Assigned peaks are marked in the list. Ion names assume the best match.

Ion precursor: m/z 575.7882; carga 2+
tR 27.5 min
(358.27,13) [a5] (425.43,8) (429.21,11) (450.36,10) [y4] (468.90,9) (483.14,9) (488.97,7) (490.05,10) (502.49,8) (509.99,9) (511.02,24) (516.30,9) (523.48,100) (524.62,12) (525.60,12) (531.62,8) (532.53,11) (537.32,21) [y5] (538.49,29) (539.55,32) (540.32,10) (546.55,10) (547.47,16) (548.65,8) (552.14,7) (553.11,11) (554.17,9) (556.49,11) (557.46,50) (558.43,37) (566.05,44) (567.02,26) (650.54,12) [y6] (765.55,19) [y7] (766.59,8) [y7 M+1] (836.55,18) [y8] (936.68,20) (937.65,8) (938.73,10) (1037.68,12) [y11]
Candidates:
  IGGSADLSSSTR	high
Elemental formula: C45H79N15O20 | Calculated monoisotopic mass: 1149.5626 Da | Share of listed intensity explained: 16% | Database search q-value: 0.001 | Cleavage: one end was not made by the enzyme | Order taken from the database: G2-S4, S9-R12

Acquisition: Organisms in this study: Mycoplasmoides genitalium G37 and Mycoplasma mycoides subsp. capri str. GM12. The peptides come from proteins digested with trypsin. Run on LTQ Orbitrap Velos Pro. Fragment tolerance: 0.5 m/z.